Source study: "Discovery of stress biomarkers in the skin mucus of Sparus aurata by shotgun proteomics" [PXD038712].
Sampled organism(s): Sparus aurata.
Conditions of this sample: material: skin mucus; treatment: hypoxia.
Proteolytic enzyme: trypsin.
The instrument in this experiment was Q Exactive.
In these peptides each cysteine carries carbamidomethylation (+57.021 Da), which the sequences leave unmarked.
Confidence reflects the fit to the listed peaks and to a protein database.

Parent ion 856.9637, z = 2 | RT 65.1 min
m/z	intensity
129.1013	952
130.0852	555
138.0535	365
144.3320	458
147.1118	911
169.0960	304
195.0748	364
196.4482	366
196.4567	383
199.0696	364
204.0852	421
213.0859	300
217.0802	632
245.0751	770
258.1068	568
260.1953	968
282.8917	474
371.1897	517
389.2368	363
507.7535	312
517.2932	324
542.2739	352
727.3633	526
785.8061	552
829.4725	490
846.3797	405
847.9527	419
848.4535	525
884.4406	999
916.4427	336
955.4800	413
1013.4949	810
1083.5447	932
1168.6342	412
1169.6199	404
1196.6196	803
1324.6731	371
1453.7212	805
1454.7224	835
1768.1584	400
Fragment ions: 147.1118 y1 +K | 260.1953 y2 +L | 389.2368 y3 +E | 517.2932 y4 +Q | 829.4725 y7 +AQI | 884.4406 b7 | 955.4800 b8 +A | 1083.5447 b9 +Q | 542.2739 b9^2 | 1196.6196 b10 +I | 1324.6731 b11 +Q | 1453.7212 b12 +E | 727.3633 b12^2 | 129.1013 y1-18 | 130.0852 y1-17 | 847.9527 prec-18^2 | 258.1068 internal-EQ | 371.1897 internal-IQE | 848.4535 prec-18^2 isotope | 1454.7224 b12 isotope
Leading candidate: ELIREQDAQIQELK, 99%
Chemical formula: C73H125N21O26
Theoretical neutral mass: 1711.9105 Da
Precursor mass error: +1.4 ppm
Protein: General vesicular transport factor p115 (USO1, A0A671WUZ8)
Species: Sparus aurata
Neutral mass: 1711.913 Da